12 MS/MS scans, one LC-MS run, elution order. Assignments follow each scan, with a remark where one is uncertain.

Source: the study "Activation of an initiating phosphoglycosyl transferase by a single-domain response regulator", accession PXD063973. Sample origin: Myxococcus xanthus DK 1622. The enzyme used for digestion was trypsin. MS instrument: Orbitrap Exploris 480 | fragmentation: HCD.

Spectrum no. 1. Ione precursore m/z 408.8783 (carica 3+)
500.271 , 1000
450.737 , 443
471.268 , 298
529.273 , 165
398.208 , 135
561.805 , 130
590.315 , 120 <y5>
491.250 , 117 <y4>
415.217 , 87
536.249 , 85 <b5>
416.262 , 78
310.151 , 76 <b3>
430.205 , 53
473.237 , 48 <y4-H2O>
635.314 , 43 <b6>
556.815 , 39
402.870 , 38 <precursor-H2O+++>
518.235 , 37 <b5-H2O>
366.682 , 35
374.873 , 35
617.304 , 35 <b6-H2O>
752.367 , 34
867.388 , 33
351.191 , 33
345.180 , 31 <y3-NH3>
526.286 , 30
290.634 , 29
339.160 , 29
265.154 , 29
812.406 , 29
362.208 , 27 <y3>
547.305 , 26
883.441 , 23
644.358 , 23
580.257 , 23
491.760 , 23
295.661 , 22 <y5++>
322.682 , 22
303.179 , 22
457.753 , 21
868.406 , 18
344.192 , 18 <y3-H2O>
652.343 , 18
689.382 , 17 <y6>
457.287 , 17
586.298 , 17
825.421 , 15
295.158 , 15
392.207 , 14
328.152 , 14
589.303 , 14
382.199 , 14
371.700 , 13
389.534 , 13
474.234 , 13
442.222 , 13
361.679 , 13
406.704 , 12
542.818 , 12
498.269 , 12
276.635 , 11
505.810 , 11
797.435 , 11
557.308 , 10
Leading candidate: AHTPEVVEQSK
Match probability: 0.99
Cleavages seen: 5 of 10
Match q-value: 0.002
Protein match: DNA-binding response regulator (MXAN_1093, Q1DDC0)
Measured neutral mass: 1223.613 Da
Termini: one end was not made by the enzyme

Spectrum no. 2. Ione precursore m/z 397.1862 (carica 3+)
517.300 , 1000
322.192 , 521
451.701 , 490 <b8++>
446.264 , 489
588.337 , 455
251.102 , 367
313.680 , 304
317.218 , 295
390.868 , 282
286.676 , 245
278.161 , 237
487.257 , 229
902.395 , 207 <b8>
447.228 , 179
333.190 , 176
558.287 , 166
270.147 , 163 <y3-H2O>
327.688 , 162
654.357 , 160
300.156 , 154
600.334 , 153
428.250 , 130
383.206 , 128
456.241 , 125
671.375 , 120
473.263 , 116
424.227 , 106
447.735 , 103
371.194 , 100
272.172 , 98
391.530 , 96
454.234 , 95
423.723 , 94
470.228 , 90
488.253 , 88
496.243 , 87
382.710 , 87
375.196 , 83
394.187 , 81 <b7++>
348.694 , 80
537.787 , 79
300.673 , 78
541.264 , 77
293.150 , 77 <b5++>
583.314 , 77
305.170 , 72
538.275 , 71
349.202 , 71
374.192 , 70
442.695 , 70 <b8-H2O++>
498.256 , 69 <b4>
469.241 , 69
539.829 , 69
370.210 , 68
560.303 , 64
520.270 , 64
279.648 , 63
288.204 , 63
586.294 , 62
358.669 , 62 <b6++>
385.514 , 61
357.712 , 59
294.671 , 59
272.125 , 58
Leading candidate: FRGHSMADPAT
Match probability: 0.65
Competing matches: other (prob. 0.35)
Measured neutral mass: 1188.537 Da

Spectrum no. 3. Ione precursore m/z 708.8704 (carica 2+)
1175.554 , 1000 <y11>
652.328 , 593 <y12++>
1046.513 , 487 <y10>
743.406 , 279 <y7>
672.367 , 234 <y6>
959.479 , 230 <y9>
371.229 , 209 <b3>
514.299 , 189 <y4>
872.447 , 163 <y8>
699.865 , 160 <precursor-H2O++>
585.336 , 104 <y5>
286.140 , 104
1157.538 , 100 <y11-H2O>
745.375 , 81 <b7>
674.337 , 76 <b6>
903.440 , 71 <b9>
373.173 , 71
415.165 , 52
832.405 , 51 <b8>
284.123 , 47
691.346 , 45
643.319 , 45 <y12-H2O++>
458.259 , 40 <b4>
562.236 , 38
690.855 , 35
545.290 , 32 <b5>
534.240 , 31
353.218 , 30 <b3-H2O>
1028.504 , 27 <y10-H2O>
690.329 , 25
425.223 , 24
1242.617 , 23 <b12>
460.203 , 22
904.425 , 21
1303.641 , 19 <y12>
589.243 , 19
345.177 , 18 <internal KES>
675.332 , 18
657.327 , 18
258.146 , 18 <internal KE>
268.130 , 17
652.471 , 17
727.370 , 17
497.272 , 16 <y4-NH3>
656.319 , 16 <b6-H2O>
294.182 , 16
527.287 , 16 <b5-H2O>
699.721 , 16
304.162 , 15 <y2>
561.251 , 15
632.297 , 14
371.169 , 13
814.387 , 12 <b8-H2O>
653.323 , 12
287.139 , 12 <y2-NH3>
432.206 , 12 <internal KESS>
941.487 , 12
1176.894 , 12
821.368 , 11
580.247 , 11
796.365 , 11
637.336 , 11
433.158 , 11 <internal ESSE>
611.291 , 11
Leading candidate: IKESSEASAPLER
Match probability: 0.99
Cleavages seen: 11 of 12
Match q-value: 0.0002
Protein match: 2-oxoisovalerate dehydrogenase subunit alpha (MXAN_4564, Q1D3P1)
Measured neutral mass: 1415.726 Da
Termini: one end was not made by the enzyme

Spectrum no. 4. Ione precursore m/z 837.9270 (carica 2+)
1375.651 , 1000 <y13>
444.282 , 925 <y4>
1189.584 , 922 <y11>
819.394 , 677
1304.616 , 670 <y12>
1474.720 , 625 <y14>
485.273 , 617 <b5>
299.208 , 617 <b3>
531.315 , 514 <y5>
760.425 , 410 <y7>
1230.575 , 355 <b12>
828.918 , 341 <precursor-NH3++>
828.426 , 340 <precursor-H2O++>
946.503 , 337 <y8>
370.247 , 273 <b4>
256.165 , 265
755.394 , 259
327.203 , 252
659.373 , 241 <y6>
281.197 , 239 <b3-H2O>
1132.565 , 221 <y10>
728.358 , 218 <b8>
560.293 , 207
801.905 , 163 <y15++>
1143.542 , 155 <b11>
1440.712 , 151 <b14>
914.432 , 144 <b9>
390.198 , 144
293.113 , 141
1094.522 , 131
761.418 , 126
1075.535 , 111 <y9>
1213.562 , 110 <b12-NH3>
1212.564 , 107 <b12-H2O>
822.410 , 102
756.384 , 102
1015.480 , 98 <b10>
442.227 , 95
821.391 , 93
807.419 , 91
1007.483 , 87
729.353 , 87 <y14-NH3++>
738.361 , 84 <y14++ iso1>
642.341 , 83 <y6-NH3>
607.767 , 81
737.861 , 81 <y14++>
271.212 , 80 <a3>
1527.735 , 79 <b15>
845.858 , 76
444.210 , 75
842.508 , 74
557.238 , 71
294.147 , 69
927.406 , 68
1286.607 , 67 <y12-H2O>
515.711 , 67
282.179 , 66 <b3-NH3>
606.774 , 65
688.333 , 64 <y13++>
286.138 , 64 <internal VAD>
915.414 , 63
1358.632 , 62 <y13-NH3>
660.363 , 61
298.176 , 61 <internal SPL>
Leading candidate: AKVADGGEWTQSPLSK with an M+1 precursor
Match probability: 0.99
Cleavages seen: 14 of 15
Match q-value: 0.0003
Protein match: Aspartate--tRNA(Asp/Asn) ligase (aspS, Q1D3C3)
Measured neutral mass: 1673.839 Da (M+1 peak)

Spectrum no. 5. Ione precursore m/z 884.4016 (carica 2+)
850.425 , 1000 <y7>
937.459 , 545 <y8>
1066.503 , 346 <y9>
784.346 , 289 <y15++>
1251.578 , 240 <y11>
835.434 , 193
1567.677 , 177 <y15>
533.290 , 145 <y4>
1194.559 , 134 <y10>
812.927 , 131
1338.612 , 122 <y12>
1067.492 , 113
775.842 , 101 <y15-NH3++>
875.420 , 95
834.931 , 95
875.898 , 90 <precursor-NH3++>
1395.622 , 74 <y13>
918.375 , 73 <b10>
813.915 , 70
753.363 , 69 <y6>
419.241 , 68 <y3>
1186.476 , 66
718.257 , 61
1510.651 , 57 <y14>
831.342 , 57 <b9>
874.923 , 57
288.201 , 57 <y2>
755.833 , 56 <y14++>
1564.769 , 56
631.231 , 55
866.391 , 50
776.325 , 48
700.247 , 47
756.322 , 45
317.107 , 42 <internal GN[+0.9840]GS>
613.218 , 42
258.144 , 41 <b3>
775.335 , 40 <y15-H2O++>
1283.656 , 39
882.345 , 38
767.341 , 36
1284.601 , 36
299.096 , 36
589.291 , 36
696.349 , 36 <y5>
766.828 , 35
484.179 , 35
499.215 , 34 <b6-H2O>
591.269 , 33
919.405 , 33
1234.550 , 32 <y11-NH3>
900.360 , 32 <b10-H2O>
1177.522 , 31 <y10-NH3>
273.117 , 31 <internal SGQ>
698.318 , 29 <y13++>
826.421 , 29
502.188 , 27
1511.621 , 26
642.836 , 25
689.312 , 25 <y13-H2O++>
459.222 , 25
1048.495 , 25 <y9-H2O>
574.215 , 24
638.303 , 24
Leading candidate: SLGN[+0.9840]GSGQESPGYNMLR
Match probability: 0.99
Cleavages seen: 14 of 16
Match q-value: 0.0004
Protein match: Tryptophan 2,3-dioxygenase (MXAN_0731, Q1DEC6)
Measured neutral mass: 1766.789 Da

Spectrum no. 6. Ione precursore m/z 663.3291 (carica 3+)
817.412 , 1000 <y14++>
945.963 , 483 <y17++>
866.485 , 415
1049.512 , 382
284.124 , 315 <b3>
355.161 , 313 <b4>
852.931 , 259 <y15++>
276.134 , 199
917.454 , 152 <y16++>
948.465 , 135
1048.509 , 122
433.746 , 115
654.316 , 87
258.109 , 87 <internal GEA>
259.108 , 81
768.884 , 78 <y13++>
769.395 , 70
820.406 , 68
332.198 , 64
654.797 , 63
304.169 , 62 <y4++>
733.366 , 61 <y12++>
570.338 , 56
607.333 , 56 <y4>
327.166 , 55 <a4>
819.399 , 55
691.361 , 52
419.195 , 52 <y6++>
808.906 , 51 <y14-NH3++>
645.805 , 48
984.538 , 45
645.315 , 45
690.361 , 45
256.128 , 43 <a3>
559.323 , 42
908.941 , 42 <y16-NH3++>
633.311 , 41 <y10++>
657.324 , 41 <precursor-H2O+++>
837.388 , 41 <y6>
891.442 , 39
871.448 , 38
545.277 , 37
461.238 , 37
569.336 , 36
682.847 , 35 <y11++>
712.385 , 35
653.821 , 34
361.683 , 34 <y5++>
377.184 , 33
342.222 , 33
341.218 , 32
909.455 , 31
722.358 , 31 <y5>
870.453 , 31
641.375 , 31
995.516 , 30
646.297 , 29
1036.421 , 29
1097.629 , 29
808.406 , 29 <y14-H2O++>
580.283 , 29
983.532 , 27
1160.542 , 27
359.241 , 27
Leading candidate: PGEAPATVLVTDDDERFR
Match probability: 0.99
Cleavages seen: 11 of 17
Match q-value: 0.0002
Protein match: DNA-binding response regulator, Fis family (MXAN_6224, Q1CZ18)
Measured neutral mass: 1986.965 Da
Termini: one end was not made by the enzyme

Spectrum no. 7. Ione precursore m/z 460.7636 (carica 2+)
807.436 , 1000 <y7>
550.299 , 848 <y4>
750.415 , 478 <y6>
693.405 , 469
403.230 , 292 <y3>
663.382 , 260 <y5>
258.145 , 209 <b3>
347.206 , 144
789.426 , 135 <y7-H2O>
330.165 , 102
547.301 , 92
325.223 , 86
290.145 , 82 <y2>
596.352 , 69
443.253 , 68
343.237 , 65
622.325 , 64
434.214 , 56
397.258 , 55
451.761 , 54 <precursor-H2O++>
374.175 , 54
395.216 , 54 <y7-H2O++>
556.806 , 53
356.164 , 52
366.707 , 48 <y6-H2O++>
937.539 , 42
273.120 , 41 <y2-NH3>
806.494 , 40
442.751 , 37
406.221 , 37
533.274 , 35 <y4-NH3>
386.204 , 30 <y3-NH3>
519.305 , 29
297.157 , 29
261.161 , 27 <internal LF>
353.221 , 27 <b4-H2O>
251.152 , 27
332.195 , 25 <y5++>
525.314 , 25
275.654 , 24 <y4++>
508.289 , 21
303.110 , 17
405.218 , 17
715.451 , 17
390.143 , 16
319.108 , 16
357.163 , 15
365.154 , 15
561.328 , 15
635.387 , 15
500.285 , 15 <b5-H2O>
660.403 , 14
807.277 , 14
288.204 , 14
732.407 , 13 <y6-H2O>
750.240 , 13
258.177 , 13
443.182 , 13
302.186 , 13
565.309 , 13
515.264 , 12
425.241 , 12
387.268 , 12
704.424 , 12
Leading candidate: LGSLFLDR
Match probability: 0.99
Cleavages seen: 6 of 7
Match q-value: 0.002
Protein match: UDP-N-acetylmuramate:L-alanyl-gamma-D-glutamyl-meso-diaminopimelate ligase (mpl, Q1DB17)
Measured neutral mass: 919.513 Da
Termini: one end was not made by the enzyme

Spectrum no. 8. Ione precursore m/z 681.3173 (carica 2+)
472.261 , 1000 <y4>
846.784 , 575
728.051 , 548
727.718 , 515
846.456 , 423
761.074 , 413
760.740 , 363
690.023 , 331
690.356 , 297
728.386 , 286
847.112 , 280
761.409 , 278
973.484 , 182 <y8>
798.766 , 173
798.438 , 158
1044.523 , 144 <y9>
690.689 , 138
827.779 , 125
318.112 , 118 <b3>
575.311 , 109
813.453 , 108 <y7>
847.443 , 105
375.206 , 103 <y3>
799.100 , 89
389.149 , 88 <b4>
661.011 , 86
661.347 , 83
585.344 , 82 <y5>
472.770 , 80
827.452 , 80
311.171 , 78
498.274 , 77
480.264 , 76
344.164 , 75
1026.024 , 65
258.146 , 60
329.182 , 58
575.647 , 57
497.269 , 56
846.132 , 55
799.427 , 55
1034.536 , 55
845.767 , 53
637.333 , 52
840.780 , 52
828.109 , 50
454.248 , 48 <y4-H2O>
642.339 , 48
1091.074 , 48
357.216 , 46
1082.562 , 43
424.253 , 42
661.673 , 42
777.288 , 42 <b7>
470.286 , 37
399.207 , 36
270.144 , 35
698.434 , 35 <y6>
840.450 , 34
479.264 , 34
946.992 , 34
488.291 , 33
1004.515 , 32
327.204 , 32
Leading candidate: ADMAC[+57.0215]DLLPPMK
Match probability: 0.99
Cleavages seen: 7 of 11
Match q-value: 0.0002
Protein match: histidine kinase (MXAN_0612, Q1DEP3)
Measured neutral mass: 1360.620 Da
Termini: one end was not made by the enzyme

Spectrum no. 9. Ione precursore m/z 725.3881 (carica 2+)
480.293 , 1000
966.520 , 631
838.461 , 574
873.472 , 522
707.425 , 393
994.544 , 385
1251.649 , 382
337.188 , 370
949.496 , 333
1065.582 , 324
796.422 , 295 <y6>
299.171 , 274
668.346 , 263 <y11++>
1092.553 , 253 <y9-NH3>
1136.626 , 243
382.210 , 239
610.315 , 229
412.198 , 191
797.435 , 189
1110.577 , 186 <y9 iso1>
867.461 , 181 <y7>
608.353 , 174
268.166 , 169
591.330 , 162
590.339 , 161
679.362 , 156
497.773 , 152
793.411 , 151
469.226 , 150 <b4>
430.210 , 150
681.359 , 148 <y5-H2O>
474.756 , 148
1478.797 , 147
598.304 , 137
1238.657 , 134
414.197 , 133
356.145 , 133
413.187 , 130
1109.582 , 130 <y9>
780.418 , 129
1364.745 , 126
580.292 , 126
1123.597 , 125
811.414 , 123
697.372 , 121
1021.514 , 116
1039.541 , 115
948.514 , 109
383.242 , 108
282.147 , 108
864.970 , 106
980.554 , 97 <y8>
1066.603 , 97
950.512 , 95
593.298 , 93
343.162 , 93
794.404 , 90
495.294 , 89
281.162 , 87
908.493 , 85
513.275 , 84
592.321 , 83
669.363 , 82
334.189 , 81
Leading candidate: LPEELAPYFIEK with an M+1 precursor
Match probability: 0.80
Competing matches: other (prob. 0.20)
Measured neutral mass: 1448.762 Da (M+1 peak)

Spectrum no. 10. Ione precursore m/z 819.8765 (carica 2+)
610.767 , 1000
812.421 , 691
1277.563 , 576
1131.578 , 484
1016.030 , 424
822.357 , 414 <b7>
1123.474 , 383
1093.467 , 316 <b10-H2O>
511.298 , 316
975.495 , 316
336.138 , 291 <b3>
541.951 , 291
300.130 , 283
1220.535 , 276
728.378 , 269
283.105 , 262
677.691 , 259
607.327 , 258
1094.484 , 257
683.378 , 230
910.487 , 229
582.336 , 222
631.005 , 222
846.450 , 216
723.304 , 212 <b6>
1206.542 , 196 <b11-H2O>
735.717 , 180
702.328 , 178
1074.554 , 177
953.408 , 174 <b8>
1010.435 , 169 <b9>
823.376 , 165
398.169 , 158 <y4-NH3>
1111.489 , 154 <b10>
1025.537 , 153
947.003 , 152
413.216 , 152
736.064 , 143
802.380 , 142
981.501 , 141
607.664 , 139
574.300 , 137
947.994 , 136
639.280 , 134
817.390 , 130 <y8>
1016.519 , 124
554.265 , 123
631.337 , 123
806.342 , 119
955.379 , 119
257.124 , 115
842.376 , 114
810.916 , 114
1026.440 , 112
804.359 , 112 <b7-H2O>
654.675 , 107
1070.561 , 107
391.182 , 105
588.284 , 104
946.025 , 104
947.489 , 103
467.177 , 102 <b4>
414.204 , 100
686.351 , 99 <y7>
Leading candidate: FGMMQQVMGTIGQNP
Match probability: 0.99
Cleavages seen: 7 of 14
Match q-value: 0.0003
Protein match: Signal recognition particle protein (ffh, Q1D2W0)
Measured neutral mass: 1637.738 Da
Termini: one end was not made by the enzyme

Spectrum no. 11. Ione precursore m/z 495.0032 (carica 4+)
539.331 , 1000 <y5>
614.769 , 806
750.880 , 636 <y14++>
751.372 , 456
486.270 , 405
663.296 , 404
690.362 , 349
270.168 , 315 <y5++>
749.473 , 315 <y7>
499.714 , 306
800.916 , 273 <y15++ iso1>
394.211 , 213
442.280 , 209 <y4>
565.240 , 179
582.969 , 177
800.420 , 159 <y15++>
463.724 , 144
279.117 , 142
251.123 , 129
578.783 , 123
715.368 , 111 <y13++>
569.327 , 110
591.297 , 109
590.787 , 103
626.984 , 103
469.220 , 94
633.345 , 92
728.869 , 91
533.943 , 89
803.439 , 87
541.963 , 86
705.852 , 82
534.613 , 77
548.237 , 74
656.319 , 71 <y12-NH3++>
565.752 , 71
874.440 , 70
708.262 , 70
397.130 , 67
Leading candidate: VMFVATANQLDPIPGPLR with a calcium ion in place of two protons (+37.947 Da) (unlocalised)
Match probability: 0.40
Competing matches: other (prob. 0.60)
Measured neutral mass: 1975.984 Da

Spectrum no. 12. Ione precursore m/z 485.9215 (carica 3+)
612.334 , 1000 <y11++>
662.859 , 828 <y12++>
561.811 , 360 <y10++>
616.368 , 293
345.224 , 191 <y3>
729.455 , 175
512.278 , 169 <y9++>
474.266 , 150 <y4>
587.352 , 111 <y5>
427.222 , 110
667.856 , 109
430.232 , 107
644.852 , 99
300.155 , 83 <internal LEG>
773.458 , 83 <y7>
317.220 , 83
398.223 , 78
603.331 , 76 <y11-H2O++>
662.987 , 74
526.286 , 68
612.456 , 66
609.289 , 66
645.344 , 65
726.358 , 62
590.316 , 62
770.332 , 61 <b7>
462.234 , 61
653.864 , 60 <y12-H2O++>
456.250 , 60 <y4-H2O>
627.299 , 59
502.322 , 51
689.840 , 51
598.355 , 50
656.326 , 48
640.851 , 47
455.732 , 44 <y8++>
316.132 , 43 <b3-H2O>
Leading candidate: MTTVIDSVLEGLR with a sodium ion in place of a proton (+21.982 Da); the site is not settled
Match probability: 0.90
Protein match: adenosine deaminase (add, Q1DC52)
Measured neutral mass: 1454.743 Da